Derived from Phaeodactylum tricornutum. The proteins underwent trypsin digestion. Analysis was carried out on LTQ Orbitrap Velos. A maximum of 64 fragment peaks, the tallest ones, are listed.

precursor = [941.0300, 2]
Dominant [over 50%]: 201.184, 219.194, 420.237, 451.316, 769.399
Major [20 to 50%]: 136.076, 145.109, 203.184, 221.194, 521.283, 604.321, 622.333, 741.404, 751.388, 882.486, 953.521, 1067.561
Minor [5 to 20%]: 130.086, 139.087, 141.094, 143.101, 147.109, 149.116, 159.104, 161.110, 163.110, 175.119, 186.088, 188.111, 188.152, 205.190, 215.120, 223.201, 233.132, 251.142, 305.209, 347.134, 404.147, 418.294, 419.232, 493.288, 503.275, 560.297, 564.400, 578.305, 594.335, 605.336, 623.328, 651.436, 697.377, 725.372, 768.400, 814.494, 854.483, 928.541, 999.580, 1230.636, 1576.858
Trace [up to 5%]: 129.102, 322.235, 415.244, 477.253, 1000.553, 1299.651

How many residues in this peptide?
Residue count: 11.

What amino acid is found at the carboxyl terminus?
K (lysine).

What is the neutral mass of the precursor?
Mass (neutral) 1880.045 Da, computed as (m/z − 1.00728) × 2.

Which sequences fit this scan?
(itraq8)-DTTFIANYSIK(itraq8)
Posterior probability: 99%

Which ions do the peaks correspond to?
| m/z | ion |
|---|---|
| 136.076 | Imm-Y |
| 186.088 | internal AN |
| 305.209 | tag ion |
| 420.237 | b1+ |
| 451.316 | y1+ |
| 493.288 | a2+ |
| 503.275 | b2-H2O+ |
| 521.283 | b2+ |
| 564.400 | y2+ |
| 594.335 | a3+ |
| 604.321 | b3-H2O+ |
| 622.333 | b3+ |
| 651.436 | y3+ |
| 741.404 | a4+ |
| 751.388 | b4-H2O+ |
| 769.399 | b4+ |
| 814.494 | y4+ |
| 882.486 | b5+ |
| 928.541 | y5+ |
| 953.521 | b6+ |
| 999.580 | y6+ |
| 1067.561 | b7+ |
| 1230.636 | b8+ |
| 1299.651 | b9-H2O+ |

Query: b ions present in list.
b1, b2, b3, b4, b5, b6, b7 and b8.